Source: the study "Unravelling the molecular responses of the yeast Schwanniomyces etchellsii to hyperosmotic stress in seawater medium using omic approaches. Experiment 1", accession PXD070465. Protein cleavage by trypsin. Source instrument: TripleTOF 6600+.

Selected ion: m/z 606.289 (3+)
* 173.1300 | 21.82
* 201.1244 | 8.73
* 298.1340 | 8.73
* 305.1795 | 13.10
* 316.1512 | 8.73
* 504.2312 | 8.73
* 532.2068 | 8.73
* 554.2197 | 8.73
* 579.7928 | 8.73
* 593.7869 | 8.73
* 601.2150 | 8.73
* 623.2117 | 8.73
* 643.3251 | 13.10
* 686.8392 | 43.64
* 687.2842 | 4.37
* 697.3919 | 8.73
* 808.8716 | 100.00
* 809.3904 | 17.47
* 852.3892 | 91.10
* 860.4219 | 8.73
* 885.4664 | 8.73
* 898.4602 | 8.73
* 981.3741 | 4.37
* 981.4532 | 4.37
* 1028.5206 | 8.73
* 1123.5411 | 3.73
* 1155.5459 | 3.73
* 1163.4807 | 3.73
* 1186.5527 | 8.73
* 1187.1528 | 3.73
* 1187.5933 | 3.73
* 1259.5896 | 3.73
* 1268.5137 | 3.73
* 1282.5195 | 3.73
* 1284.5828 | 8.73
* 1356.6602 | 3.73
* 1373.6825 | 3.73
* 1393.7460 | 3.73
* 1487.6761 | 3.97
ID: LSDESVSAEEHSQISAK
Conf.: 0.99
Alternatives: -
Mods: none
Formula: C74H121N21O32
Calculated monoisotopic mass: 1815.8487 Da
Share of listed intensity explained: 66%
Peak assignments: y3+ = 305.1795 | y9+ = 1028.5206 | y11+ = 1186.5527 | y11++ = 593.7869 | y12++ = 643.3251 | y13++ = 686.8392 | y15++ = 808.8716 | y16++ = 852.3892 | b2+ = 201.1244 | b3+ = 316.1512 | b3-H2O+ = 298.1340 | a2+ = 173.1300